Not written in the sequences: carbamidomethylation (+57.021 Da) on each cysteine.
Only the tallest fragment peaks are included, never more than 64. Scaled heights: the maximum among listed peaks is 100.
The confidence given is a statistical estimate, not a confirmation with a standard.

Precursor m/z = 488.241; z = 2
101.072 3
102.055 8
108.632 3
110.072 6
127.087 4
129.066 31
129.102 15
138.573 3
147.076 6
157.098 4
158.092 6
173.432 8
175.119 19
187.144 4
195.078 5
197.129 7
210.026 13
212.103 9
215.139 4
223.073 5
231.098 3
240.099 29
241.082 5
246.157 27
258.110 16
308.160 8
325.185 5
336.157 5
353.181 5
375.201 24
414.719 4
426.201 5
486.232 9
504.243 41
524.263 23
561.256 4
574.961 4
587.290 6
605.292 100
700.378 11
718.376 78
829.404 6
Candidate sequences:
* EQLTEEAR, probability 99%
Theoretical neutral mass: 974.4669 Da
Intensity explained: 69%
Measured neutral mass: 974.467 Da
Identified fragments: {"y1 +R": 175.119, "y2 +A": 246.157, "y3 +E": 375.201, "y4 +E": 504.243, "y5 +T": 605.292, "y6 +L": 718.376, "b2 +EQ": 258.110, "y1-NH3": 158.092, "y4-H2O": 486.232, "y7-NH3": 829.404, "y7-H2O++": 414.719, "b2-H2O": 240.099, "b2-NH3": 241.082, "b3-H2O": 353.181, "a1": 102.055, "int. LT-CO": 187.144, "int. LT-H2O": 197.129, "int. LT": 215.139, "int. TE": 231.098, "imm(Q)": 101.072}

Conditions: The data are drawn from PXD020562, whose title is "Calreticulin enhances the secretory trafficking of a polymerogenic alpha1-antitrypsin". Organism(s): Homo sapiens. Digestion: trypsin. MS2 fragmentation method: HCD.